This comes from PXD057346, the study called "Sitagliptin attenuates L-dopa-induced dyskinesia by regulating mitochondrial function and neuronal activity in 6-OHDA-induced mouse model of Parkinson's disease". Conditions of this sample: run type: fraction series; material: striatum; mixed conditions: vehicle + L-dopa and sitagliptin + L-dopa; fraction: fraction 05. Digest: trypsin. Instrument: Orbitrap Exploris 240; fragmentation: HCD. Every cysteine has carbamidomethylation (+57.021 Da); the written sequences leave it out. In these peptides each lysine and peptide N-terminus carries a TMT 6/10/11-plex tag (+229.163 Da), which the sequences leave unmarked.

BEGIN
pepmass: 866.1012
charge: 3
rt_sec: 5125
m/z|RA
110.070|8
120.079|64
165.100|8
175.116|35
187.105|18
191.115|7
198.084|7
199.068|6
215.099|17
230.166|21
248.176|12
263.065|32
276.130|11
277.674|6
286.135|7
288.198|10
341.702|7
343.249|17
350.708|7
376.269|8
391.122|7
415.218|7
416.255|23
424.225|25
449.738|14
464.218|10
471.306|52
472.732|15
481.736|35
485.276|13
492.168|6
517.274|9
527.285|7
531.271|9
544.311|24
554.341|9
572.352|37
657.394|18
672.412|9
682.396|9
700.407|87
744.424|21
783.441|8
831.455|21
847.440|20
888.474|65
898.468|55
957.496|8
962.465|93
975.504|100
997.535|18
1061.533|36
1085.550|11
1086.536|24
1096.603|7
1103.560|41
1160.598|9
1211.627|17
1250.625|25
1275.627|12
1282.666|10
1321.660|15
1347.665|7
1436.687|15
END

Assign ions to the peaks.
- y1 +R, 175.116
- y2 +L, 288.198
- y4 +GA, 416.255
- y5 +Q, 544.311
- y6 +I, 657.394
- y7 +S, 744.424
- y8 +S, 831.455
- y9 +G, 888.474
- y10 +S, 975.504
- y11 +Q, 1103.560
- y12 +F, 1250.625
- y13 +A, 1321.660
- y14 +N(deam), 1436.687
- b1 +I, 343.249
- b2 +Q, 471.306
- b3 +T, 572.352
- b4 +Q, 700.407
- b5 +M(ox), 847.440
- b6 +D, 962.465
- b7 +V, 1061.533
- b8 +V, 1160.598
- b9 +N(deam), 1275.627
- y5-NH3, 527.285
- y10-H2O, 957.496
- y11-H2O, 1085.550
- y11-NH3, 1086.536
- b3-H2O, 554.341
- b4-H2O, 682.396
- b5-CH4SO, 783.441
- b6-CH4SO, 898.468
- b7-CH4SO, 997.535
- b8-CH4SO, 1096.603
- b9-CH4SO, 1211.627
- b10-CH4SO, 1282.666
- a4, 672.412
- internal-DV-CO, 187.105
- internal-DV, 215.099
- internal-M(ox)D, 263.065
- internal-FQ, 276.130
- internal-VN(deam)A, 286.135
- internal-QM(ox)D, 391.122
- internal-TQM(ox)D, 492.168
- immonium F, 120.079
- cleaved tag, 230.166

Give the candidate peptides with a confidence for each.
IQTQM(ox)DVVN(deam)AFQSGSSIQGALR (99%)

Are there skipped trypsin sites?
None were missed.

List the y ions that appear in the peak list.
y1, y2, y4, y5, y6, y7, y8, y9, y10, y11, y12, y13 and y14.

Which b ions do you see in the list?
b1, b2, b3, b4, b5, b6, b7, b8 and b9.

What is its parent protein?
ATPase, Ca++ transporting, plasma membrane 1 (Atp2b1, A0A1W2P772), residues 182 to 203.